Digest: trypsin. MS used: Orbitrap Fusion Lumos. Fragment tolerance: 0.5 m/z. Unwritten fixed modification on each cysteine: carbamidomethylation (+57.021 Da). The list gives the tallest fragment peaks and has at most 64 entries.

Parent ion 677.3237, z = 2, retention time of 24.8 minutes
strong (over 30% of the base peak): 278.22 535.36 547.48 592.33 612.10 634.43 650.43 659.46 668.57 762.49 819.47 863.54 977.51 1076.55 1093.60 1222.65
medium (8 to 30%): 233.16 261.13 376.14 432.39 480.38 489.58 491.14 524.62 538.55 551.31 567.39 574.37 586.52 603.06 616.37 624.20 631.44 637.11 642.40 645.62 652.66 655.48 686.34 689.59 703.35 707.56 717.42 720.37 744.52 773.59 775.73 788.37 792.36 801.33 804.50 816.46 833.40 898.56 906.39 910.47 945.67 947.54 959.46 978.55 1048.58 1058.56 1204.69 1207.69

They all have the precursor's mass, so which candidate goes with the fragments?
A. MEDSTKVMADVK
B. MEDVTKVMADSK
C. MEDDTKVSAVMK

It is C, MEDDTKVSAVMK.

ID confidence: secure
Annotation: 1093.60: y10 | 1076.55: b10 | 547.48: y10^2+ | 977.51: b9 | 592.33: b5 | 634.43: y6 | 612.10: y11^2+ | 668.57: p-H2O^2+ | 863.54: y8 | 1222.65: y11 | 535.36: y5 | 278.22: y2 | 762.49: y7 | 819.47: b7 | 261.13: b2 | 233.16: a2 | 959.46: b9-H2O | 432.39: y8^2+ | 1207.69: b11 | 801.33: b7-H2O | 1058.56: b10-H2O | 616.37: y6-H2O | 703.35: b6-NH3 | 491.14: b4 | 978.55: y9 | 1204.69: y11-H2O | 744.52: y7-H2O | 720.37: b6 | 1048.58: a10 | 906.39: b8 | 376.14: b3